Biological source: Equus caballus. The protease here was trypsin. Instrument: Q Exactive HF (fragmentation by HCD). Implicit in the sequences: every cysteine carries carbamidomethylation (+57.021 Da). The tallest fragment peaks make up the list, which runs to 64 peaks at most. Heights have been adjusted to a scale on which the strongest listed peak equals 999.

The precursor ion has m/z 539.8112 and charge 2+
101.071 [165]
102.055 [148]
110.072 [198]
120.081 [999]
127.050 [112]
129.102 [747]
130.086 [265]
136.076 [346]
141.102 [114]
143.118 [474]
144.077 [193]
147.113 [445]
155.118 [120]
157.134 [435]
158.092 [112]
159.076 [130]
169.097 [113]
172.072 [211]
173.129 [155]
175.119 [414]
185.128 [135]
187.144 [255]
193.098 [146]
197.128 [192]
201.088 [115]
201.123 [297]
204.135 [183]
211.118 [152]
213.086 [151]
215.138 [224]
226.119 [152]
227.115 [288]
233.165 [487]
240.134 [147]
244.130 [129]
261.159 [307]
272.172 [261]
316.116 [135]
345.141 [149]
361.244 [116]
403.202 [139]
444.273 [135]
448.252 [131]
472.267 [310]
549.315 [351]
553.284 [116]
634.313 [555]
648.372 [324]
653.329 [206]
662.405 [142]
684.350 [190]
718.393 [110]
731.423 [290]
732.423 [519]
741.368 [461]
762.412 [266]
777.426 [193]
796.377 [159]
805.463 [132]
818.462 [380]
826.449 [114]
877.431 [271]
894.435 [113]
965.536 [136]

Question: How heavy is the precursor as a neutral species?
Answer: First m/z − 1.00728, then × 2: 1077.608 Da.

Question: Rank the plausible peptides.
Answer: IFSQEILTK, probability 0.98

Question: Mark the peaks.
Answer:
101.071	imm Q
102.055	imm E
120.081	imm F
129.102	y_1-H2O
130.086	y_1-NH3
147.113	y_1
233.165	a_2
261.159	b_2
345.141	int SQE
361.244	y_3
731.423	y_6
818.462	y_7
965.536	y_8
Probably co-isolated: ARPFPDGLAEDIDKGEVSSR [z=4] - y_1 175.119, y_4 448.252, b_4 472.267, y_6 634.313, b_6 684.350, b_7 741.368, y_7 762.412, y_8 877.431